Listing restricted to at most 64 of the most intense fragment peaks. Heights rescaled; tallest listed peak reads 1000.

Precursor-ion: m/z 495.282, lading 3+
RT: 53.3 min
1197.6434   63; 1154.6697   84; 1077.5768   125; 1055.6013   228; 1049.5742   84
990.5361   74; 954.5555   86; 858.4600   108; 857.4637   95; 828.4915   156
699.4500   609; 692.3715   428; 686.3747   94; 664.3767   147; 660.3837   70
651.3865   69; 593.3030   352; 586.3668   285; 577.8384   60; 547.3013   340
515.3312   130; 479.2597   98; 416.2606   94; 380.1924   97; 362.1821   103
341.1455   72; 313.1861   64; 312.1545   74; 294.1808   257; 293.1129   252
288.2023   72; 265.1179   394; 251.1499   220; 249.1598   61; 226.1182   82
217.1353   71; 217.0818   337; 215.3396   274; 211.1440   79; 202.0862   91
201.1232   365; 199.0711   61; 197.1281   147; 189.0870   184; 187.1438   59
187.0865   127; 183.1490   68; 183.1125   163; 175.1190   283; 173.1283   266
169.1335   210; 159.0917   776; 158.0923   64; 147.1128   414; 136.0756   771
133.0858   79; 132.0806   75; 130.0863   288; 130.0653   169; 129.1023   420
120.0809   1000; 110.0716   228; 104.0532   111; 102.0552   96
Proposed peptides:
* LSEVTFRPLFFK (0.99)
Modified residues: none
Formula: C73H110N16O17
Explained intensity: 30%
Bond coverage: 7 of 11
Neutral mass: 1482.824 Da
Residues whose order the peaks leave open: L1-S2, F6-R7, P8-F10
Fragment annotation:
147.1128,y1 +K
294.1808,y2 +F
651.3865,y5 +PLF
954.5555,y7 +FR
1055.6013,y8 +T
1154.6697,y9 +V
577.8384,y9(2+)
201.1232,b2 +LS
129.1023,y1-H2O
130.0863,y1-NH3
183.1125,b2-H2O
312.1545,b3-H2O
173.1283,a2
102.0552,E immonium
120.0809,F immonium

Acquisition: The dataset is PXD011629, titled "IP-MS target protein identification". Experimental condition: material: SDS-PAGE gel band of immunoprecipitate; treatment: immunoprecipitation with monoclonal antibody; extract: antibody pull-down, in-gel digest. The sample was digested using trypsin. How were the ions fragmented? By HCD.